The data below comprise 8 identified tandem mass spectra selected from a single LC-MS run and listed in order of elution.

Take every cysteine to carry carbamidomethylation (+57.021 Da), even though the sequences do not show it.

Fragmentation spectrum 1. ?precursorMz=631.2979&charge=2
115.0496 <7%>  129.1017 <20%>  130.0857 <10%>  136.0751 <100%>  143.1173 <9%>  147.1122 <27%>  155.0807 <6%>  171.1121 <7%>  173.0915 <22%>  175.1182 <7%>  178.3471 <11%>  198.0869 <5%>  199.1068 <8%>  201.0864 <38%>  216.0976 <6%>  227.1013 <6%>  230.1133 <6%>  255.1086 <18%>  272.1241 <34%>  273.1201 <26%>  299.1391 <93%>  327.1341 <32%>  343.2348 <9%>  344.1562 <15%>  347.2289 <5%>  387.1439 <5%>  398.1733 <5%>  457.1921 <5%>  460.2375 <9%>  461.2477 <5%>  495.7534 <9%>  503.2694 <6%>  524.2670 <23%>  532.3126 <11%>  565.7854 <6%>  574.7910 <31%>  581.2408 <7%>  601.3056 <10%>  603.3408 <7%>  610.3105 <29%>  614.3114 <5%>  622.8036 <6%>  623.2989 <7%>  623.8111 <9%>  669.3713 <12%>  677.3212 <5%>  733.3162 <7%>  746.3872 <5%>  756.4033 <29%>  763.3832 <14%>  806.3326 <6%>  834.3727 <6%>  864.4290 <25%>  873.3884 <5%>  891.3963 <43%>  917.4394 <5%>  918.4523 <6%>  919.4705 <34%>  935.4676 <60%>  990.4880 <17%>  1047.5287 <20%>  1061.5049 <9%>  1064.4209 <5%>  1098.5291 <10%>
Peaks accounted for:
y1-H2O: 129.1017
y1-NH3: 130.0857
immonium Y: 136.0751
y1: 147.1122
a2: 299.1391
b2: 327.1341
int QQS: 344.1562
y3: 347.2289
b3: 398.1733
y5: 603.3408
y6: 763.3832
y7: 864.4290
y8-H2O: 917.4394
y8-NH3: 918.4523
y8: 935.4676
y9: 1098.5291
Call: YYATCQQSIK (99%)

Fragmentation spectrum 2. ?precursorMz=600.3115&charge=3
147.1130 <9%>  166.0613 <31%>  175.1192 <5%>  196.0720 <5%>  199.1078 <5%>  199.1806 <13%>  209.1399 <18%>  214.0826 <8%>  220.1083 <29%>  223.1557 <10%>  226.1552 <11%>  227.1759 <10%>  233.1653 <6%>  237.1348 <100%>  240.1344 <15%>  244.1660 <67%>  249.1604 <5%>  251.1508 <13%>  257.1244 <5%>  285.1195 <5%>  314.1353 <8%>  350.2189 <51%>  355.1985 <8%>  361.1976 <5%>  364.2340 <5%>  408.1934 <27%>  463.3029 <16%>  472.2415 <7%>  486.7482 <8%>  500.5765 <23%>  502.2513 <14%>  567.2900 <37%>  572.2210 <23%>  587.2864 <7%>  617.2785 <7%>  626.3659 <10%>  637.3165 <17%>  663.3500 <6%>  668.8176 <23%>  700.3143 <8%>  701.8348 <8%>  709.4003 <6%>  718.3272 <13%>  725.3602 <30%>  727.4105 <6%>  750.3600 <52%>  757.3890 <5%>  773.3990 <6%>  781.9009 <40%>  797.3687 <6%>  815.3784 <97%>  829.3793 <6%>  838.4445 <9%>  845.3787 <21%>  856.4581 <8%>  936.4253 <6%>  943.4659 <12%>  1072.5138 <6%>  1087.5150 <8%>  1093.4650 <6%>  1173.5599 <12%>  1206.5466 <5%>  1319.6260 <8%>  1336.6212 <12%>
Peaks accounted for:
y1: 147.1130
int PT: 199.1078
int II-CO: 199.1806
a2: 209.1399
int HI-CO: 223.1557
y2-H2O: 226.1552
int II: 227.1759
b2: 237.1348
y2: 244.1660
int HI: 251.1508
int PTD: 314.1353
b3: 350.2189
y3-H2O: 355.1985
int HII: 364.2340
y7++: 408.1934
b4: 463.3029
y8++: 472.2415
y4: 502.2513
y14+++: 567.2900
int PTDEE: 572.2210
y10++: 587.2864
y5: 617.2785
b5: 626.3659
y11++: 668.8176
y6-H2O: 700.3143
b6-H2O: 709.4003
y6: 718.3272
y12++: 725.3602
b6: 727.4105
y13++: 781.9009
y7-H2O: 797.3687
y7: 815.3784
b7-H2O: 838.4445
b7: 856.4581
y8: 943.4659
y9: 1072.5138
y10: 1173.5599
y11: 1336.6212
Call: VHIIYTEKPTDEEPK (99%)

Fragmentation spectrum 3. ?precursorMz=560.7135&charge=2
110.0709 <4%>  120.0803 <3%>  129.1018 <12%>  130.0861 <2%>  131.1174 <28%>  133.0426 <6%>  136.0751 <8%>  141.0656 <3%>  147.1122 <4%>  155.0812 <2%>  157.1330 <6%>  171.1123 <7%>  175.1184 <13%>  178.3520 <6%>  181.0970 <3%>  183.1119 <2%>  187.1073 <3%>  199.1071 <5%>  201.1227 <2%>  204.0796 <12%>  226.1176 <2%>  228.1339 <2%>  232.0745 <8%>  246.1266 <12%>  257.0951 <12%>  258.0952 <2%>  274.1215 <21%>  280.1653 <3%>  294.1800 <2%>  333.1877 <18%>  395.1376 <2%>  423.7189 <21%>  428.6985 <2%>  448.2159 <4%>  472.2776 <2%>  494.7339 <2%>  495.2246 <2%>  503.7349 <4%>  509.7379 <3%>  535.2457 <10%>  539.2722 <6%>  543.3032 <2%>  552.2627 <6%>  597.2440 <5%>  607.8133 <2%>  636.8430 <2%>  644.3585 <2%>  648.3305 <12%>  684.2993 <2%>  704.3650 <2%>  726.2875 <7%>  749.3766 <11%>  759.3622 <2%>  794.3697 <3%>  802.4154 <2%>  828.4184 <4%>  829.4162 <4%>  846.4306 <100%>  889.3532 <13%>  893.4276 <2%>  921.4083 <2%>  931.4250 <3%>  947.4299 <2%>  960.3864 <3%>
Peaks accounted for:
immonium F: 120.0803
a1: 133.0426
immonium Y: 136.0751
y1: 175.1184
a2: 204.0796
b2: 232.0745
b3: 395.1376
y4: 597.2440
y5: 726.2875
y6: 889.3532
y7: 960.3864
Call: CAYECFDR (99%)
Another precursor seems to contribute: LCPTLSDGTR (2+), giving b2 274.1215, y3 333.1877, y4 448.2159, y5 535.2457, y6 648.3305, y7 749.3766, y8 846.4306

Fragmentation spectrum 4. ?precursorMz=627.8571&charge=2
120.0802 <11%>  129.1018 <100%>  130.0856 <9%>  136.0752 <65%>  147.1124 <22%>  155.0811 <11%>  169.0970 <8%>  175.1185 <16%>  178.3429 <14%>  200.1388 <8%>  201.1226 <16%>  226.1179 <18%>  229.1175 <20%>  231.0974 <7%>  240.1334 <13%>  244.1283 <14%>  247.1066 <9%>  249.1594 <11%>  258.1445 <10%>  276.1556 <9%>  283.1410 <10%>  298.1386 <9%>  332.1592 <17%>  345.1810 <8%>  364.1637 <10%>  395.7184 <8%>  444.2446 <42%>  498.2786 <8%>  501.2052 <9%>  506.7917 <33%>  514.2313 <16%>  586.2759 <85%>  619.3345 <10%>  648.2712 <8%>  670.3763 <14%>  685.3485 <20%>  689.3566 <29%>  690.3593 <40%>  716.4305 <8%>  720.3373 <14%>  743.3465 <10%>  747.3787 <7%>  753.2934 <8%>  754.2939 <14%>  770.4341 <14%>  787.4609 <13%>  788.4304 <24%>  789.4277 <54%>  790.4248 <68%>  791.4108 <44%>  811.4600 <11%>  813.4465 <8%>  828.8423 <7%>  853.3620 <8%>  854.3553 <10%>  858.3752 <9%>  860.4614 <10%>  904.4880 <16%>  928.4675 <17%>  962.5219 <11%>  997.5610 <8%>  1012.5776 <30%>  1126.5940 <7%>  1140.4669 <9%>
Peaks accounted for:
y1-H2O: 129.1018
y1-NH3: 130.0856
y1: 147.1124
b2-H2O: 240.1334
b2: 258.1445
y2: 276.1556
y4: 444.2446
precursor-NH3++: 619.3345
y7: 770.4341
b7: 811.4600
b9-NH3: 962.5219
y9: 997.5610
y10: 1126.5940
Call: KENLVNIPAEK (90%)

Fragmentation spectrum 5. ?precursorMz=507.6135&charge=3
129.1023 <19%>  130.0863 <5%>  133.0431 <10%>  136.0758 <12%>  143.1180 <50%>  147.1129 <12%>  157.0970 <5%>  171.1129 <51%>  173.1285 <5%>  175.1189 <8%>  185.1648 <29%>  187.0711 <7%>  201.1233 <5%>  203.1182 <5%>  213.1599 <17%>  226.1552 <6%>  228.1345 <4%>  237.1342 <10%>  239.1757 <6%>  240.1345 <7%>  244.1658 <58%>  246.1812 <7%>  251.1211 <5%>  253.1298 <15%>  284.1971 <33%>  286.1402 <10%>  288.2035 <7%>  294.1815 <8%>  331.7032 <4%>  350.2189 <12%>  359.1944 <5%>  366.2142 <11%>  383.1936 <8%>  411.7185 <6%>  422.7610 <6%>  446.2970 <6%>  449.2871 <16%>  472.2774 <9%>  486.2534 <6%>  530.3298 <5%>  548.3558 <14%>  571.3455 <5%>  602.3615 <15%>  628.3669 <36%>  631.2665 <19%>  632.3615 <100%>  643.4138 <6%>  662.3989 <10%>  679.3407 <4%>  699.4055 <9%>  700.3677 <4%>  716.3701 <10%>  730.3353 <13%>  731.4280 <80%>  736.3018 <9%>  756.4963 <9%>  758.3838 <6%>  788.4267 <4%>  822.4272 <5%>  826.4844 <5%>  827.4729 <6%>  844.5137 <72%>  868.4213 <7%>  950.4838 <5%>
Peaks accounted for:
y1-H2O: 129.1023
y1-NH3: 130.0863
immonium C(cam): 133.0431
y1: 147.1129
y2-H2O: 226.1552
int AGV: 228.1345
b2: 237.1342
y2: 244.1658
b6++: 331.7032
b3: 350.2189
y3: 359.1944
b7++: 411.7185
b4: 449.2871
y4: 472.2774
b5: 548.3558
y5: 571.3455
y6: 628.3669
b6: 662.3989
y7: 699.4055
b7: 822.4272
b9: 950.4838
Call: VHIVVNCAGVLDPK (99%)
Another precursor seems to contribute: AVLVGESIVK (2+), giving b2 171.1129, y2 246.1812, b3 284.1971, y4 446.2970, y6 632.3615, y7 731.4280, y8 844.5137

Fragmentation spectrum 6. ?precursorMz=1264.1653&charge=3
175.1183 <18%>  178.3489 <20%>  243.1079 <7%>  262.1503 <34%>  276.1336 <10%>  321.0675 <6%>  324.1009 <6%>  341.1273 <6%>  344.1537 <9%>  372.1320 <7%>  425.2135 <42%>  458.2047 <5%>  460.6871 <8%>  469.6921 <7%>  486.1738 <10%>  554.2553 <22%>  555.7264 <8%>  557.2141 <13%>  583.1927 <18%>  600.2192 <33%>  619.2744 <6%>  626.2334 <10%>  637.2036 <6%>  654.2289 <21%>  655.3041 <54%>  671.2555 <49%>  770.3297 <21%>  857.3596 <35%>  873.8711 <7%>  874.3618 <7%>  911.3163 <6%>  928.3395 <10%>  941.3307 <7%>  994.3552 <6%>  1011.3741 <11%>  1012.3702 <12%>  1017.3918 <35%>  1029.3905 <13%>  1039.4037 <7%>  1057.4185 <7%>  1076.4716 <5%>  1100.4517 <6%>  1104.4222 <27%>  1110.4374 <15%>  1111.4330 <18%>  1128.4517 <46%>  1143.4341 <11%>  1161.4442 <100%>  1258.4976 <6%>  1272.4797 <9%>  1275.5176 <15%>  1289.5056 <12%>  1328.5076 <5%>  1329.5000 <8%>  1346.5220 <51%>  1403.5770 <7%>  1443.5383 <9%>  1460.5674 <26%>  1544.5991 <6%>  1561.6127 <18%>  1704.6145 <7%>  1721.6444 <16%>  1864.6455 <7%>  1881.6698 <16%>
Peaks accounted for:
y1: 175.1183
int NQ: 243.1079
y2: 262.1503
int FQ: 276.1336
int CC: 321.0675
int YC: 324.1009
int QTN: 344.1537
int NPC: 372.1320
y3: 425.2135
int PCTV: 458.2047
int CNNP: 486.1738
y4: 554.2553
b6: 557.2141
int PGGCNN: 600.2192
b7-NH3: 654.2289
y5: 655.3041
b7: 671.2555
y6: 770.3297
y7: 857.3596
b9-NH3: 911.3163
b9: 928.3395
b10-H2O: 1011.3741
b10-H2O isotope: 1012.3702
y8: 1017.3918
b10: 1029.3905
a11: 1100.4517
y9: 1104.4222
b11-H2O: 1110.4374
b11-NH3: 1111.4330
b11: 1128.4517
y10-H2O: 1143.4341
y10: 1161.4442
y11-NH3: 1272.4797
b12: 1275.5176
y11: 1289.5056
y12-H2O: 1328.5076
y12-NH3: 1329.5000
y12: 1346.5220
b13: 1403.5770
y13-NH3: 1443.5383
y13: 1460.5674
y14-NH3: 1544.5991
y14: 1561.6127
y15-NH3: 1704.6145
y15: 1721.6444
y16-NH3: 1864.6455
y16: 1881.6698
Call: APGGCNNPCTVFQTNQYCCTNGQGSCSDTEYSR (99%)

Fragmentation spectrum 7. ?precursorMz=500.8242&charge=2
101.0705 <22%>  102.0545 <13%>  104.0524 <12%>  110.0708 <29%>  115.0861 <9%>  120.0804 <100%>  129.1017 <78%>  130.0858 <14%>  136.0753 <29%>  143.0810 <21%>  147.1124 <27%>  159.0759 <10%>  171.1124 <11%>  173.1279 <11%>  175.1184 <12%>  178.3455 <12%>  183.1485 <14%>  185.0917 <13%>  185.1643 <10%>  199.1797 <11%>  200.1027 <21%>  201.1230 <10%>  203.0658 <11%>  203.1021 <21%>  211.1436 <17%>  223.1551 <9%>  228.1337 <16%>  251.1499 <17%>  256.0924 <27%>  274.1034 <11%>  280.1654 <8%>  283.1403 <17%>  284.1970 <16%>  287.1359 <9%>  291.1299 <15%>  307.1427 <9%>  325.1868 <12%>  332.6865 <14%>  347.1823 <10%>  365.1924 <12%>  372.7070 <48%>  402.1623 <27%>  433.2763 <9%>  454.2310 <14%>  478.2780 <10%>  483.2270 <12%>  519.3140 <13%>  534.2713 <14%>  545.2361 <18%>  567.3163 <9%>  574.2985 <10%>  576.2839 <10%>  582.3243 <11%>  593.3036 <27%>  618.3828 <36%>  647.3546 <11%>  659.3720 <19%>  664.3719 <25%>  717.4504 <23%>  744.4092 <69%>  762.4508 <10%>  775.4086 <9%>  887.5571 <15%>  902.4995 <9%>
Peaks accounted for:
y1-H2O: 129.1017
y1-NH3: 130.0858
y1: 147.1124
b2: 171.1124
b3: 284.1970
y5: 519.3140
y6: 618.3828
y7: 717.4504
y9: 887.5571
Call: LGLVVATTVK (90%)
Another precursor seems to contribute: HLNLDFQLIKDPETGKK (4+), giving b2 251.1499, b3 365.1924, y4 433.2763, b4 478.2780, b5 593.3036, y6 659.3720, y8 902.4995

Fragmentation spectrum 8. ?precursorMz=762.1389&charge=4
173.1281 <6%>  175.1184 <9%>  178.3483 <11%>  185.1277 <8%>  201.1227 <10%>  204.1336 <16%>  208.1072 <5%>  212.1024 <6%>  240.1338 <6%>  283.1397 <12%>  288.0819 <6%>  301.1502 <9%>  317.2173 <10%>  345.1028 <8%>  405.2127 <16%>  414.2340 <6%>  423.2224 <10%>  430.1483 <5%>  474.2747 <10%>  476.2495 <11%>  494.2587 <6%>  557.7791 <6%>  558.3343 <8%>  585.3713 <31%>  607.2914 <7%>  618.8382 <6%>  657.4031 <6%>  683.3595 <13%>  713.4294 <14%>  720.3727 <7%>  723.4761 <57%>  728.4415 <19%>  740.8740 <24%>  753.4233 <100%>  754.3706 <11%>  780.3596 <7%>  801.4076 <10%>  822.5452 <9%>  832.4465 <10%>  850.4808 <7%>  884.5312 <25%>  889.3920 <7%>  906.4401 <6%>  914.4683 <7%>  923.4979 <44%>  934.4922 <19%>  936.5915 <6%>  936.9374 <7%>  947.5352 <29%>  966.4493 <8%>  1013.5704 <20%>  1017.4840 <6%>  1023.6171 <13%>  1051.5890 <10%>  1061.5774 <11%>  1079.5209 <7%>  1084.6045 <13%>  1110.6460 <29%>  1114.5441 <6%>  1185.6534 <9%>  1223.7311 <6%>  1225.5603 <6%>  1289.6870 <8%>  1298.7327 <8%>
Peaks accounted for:
y1: 175.1184
y8++: 474.2747
y5: 585.3713
y6: 713.4294
y15++: 832.4465
y7: 850.4808
b8: 889.3920
y8: 947.5352
b9: 1017.4840
y9: 1061.5774
y11: 1289.6870
Call: SSLKEDNDKTTYGAFVDINPHQPLSLR (90%)
Another precursor seems to contribute: AASALSSNVPPVVLAK (2+), giving b4 301.1502, b5 414.2340, y7 723.4761, b9 801.4076, y8 822.5452, y10 1023.6171, y11 1110.6460, y12 1223.7311

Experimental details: The material is from Arabidopsis thaliana. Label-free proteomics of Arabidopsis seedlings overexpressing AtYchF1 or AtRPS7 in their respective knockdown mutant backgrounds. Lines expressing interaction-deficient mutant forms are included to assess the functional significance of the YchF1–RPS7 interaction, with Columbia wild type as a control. Cleaved with trypsin. Instrument: Orbitrap Fusion Lumos; fragmentation: HCD.